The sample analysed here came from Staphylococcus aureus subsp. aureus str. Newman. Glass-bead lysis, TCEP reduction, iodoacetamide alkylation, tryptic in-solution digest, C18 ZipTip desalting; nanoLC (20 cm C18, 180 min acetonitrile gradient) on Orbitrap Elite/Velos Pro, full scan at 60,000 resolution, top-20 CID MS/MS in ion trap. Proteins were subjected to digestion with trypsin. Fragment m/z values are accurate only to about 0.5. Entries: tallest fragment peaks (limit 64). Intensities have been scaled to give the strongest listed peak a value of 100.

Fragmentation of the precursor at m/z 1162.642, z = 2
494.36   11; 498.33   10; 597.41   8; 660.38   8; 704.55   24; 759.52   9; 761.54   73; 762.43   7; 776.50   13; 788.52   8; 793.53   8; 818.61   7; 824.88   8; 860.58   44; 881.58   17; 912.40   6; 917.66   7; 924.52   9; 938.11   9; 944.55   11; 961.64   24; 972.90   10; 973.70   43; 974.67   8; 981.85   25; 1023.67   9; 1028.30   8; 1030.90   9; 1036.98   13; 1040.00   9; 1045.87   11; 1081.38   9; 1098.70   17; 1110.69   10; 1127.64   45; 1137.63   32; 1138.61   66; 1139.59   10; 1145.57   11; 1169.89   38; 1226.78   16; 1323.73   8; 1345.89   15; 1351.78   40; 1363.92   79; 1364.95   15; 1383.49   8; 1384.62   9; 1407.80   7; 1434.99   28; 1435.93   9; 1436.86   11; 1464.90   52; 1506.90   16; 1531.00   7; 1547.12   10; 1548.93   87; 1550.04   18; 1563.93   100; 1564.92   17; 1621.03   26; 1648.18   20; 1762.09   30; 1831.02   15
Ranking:
1) YAQSLNVNAH(+57.02)PVIVGPITFVK: 0.75
Peak labels: y4 494.36; b6-NH3 660.38; y6 704.55; b7-NH3 759.52; y7 761.54; y7+i 762.43; b7 776.50; y15²⁺ 824.88; y8 860.58; y16²⁺ 881.58; y17²⁺ 938.11; b9-NH3 944.55; b9 961.64; y9 973.70; y9+i 974.67; y18²⁺ 981.85; y19²⁺ 1045.87; y20²⁺ 1081.38; b10-H2O 1137.63; b10-NH3 1138.61; b10-NH3+i 1139.59; y11 1169.89; a12 1323.73; y12-H2O 1345.89; b12 1351.78; y12 1363.92; y12+i 1364.95; y13 1434.99; y13+i 1435.93; a13 1436.86; b13 1464.90; y14-H2O 1531.00; y14 1548.93; y14+i 1550.04; b14 1563.93; b14+i 1564.92; b15 1621.03; y15 1648.18; y16 1762.09; b17 1831.02